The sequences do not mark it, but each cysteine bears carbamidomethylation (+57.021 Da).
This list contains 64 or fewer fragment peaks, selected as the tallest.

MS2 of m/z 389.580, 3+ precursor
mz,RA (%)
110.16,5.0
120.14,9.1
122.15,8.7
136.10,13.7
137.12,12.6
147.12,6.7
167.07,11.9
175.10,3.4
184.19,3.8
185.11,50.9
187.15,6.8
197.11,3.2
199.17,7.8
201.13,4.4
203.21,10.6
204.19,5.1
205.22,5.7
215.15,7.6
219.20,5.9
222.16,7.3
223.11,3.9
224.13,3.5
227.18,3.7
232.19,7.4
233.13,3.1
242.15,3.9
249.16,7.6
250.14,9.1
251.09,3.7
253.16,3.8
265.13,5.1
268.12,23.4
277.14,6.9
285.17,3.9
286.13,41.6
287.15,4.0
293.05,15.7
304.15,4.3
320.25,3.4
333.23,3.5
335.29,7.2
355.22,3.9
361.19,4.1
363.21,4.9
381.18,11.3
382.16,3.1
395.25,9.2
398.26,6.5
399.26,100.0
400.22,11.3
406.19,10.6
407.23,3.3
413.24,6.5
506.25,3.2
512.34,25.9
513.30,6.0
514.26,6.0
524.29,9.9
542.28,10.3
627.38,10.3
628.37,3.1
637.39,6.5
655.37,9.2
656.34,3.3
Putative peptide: K(+8)LYELIITR(+10)
Assignment confidence: confident, 99%
PTMs: a heavy SILAC label on K1 and a heavy SILAC label on R9 | Molecular formula: C42[13C]12H93N7[15N]6O14 | Calculated monoisotopic mass: 1165.7190 Da | Bond coverage: 7 of 8 | Protein match: Calpain-1 catalytic subunit (CAPN1, P07384) | Protein positions: 654-662 | Protein's organism: Homo sapiens | Observed mass: 1165.718 Da | Residues whose order the peaks leave open: K1-L2
Fragment matches: 136.10 is Y immonium, 167.07 is y1-H2O, 185.11 is y1, 222.16 is a2, 232.19 is b2-H2O, 250.14 is b2, 268.12 is y2-H2O, 286.13 is y2, 381.18 is y3-H2O, 382.16 is y3-H2O M+1, 395.25 is b3-H2O, 399.26 is y3, 400.22 is y3 M+1, 413.24 is b3, 512.34 is y4, 513.30 is y4 M+1, 524.29 is b4-H2O, 542.28 is b4, 637.39 is b5-H2O, 655.37 is b5, 656.34 is b5 M+1

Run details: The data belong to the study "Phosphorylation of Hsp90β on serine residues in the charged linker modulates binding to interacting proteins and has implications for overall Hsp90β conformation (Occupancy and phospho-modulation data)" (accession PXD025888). The analysed material came from Homo sapiens. These spectra were measured on Orbitrap Fusion. MS2 resolution: low (0.5 m/z tolerance).